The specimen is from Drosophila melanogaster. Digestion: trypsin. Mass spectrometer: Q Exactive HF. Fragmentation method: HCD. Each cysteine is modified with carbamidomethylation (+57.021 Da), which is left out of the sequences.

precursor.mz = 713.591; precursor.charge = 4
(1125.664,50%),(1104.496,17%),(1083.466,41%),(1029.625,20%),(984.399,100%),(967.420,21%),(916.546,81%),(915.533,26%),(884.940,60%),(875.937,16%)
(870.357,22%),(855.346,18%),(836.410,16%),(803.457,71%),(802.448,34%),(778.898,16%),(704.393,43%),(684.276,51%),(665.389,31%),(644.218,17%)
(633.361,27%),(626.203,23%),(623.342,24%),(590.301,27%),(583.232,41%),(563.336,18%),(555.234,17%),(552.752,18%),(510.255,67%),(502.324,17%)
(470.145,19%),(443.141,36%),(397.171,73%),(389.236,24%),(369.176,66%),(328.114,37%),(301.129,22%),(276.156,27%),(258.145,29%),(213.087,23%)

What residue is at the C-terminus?
K (lysine).

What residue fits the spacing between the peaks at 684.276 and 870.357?
It works out to 186.081, which fits tryptophan (W) (residue mass 186.079).

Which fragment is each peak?
y2: 276.156
y3: 389.236
y4: 502.324
y5: 665.389
y6: 802.448
y7: 915.533
y9: 1125.664
y9++: 563.336
y14++: 778.898
y15++: 836.410
y16++: 884.940
y16+++: 590.301
b4: 470.145
b5: 583.232
b6: 684.276
b7: 870.357
b8: 984.399
b9: 1083.466
y2-H2O: 258.145
y16-H2O++: 875.937
a5: 555.234
PD internal: 213.087
WN internal: 301.129
PDD internal: 328.114
PDDD internal: 443.141

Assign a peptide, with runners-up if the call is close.
DGCHLTWNVPDDDGGSPILHYIIEK - 99%

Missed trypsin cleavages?
Zero.

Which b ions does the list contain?
b4, b5, b6, b7, b8 and b9.